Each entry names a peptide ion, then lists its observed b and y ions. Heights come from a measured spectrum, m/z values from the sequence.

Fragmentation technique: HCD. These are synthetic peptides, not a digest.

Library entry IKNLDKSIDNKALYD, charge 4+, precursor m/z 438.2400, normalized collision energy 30
134.045 : 999 y1
242.186 : 161 b2
297.108 : 205 y2
356.229 : 90 b3
400.237 : 58 b7++
447.589 : 59 b12+++
456.779 : 26 b8++
469.313 : 34 b4
485.284 : 68 b13+++
514.293 : 124 b9++
584.340 : 97 b5
635.362 : 135 b11++
670.880 : 231 b12++
712.435 : 45 b6
727.422 : 57 b13++
799.467 : 39 b7
1141.621 : 26 b10

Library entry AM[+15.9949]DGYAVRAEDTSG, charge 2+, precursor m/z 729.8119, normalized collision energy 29
163.071 : 360 y2
219.080 : 595 b2
264.119 : 128 y3
334.107 : 299 b3
379.146 : 43 y4
391.128 : 163 b4
440.703 : 12 b8++
476.221 : 9 b9++
508.189 : 60 y5
540.743 : 44 b10++
554.192 : 131 b5
579.226 : 31 y6
598.256 : 143 b11++
620.776 : 9 y12++
625.229 : 87 b6
648.780 : 129 b12++
692.296 : 28 b13++
694.293 : 22 y13++
724.297 : 48 b7
735.327 : 465 y7
834.395 : 366 y8
880.398 : 99 b8
905.432 : 751 y9
951.435 : 62 b9
1068.496 : 236 y10
1080.478 : 145 b10
1125.517 : 414 y11
1195.505 : 193 b11
1240.544 : 999 y12
1296.552 : 90 b12

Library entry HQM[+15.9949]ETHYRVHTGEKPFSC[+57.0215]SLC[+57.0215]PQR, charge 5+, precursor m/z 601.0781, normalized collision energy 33
175.119 : 134 y1
200.619 : 93 y3++
266.125 : 97 b2
280.634 : 59 y4++
303.178 : 32 y2
322.129 : 16 b5++
337.176 : 11 y5++
390.658 : 17 b6++
400.230 : 999 y3
445.872 : 18 b10+++
460.707 : 9 y7++
541.576 : 41 b13+++
542.203 : 27 b4
550.241 : 36 b8++
556.261 : 39 y14+++
560.261 : 673 y4
584.274 : 63 b14+++
599.775 : 19 b9++
616.625 : 19 b15+++
626.284 : 20 y10++
668.304 : 61 b10++
673.345 : 209 y5
690.332 : 20 y11++
694.659 : 56 b17+++
741.358 : 56 y18+++
747.339 : 26 b12++
748.002 : 38 b18+++
760.377 : 198 y6
777.013 : 108 b19+++
787.044 : 23 y19+++
811.860 : 65 b13++
814.707 : 44 b20+++
820.727 : 18 y20+++
875.908 : 32 b14++
920.408 : 76 y7
1007.440 : 67 y8
1154.508 : 16 y9
1251.561 : 20 y10

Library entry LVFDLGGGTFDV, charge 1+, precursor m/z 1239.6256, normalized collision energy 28
213.160 : 403 b2
360.228 : 142 b3
380.182 : 302 y3
475.255 : 999 b4
588.339 : 399 b5
595.272 : 196 y6
645.361 : 355 b6
652.294 : 743 y7
702.382 : 450 b7
759.404 : 385 b8
765.378 : 484 y8
860.451 : 474 b9
880.405 : 191 y9
1007.520 : 162 b10
1027.473 : 347 y10
1122.547 : 384 b11

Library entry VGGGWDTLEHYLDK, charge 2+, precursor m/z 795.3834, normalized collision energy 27
136.074 : 15 Imm-Y
147.113 : 193 y1
157.097 : 75 b2
214.119 : 47 b3
262.140 : 376 y2
271.140 : 111 b4
375.224 : 220 y3
457.219 : 145 b5
526.743 : 12 b10++
538.287 : 314 y4
567.277 : 40 y9++
572.246 : 174 b6
608.275 : 17 b11++
660.317 : 176 y10++
664.817 : 20 b12++
673.294 : 51 b7
675.346 : 358 y5
688.828 : 235 y11++
717.338 : 628 y12++
722.331 : 84 b13++
745.849 : 999 y13++
786.378 : 597 b8
804.389 : 319 y6
915.421 : 69 b9
917.473 : 243 y7
1018.520 : 382 y8
1052.480 : 161 b10
1133.547 : 624 y9
1215.543 : 139 b11
1319.627 : 145 y10
1328.627 : 205 b12
1376.648 : 39 y11
1443.654 : 146 b13
1490.691 : 87 y13

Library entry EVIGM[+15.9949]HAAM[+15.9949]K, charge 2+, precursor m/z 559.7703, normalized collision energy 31
147.113 : 565 y1
229.118 : 926 b2
365.185 : 198 y3
389.173 : 243 y7++
436.222 : 250 y4
445.715 : 999 y8++
495.249 : 241 y9++
573.281 : 260 y5
777.338 : 800 y7
890.422 : 643 y8

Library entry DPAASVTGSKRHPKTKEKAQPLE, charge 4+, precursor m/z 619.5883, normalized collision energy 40
148.060 : 410 y1
213.087 : 999 b2
261.145 : 324 y2
284.124 : 959 b3
355.161 : 181 b4
358.197 : 859 y3
442.193 : 30 b5
486.256 : 54 y4
521.298 : 38 y13+++
586.338 : 35 y10++
634.864 : 125 y11++
645.697 : 89 y17+++
678.720 : 74 y18+++
685.388 : 51 y6
707.731 : 139 y19+++
731.410 : 130 y20+++
755.089 : 155 y21+++
781.444 : 128 y13++
787.440 : 109 y22+++
814.430 : 64 y7
845.492 : 66 y14++
889.008 : 42 y15++
917.518 : 126 y16++
960.026 : 66 b18++
968.042 : 165 y17++
995.545 : 93 b19++
1043.573 : 97 y9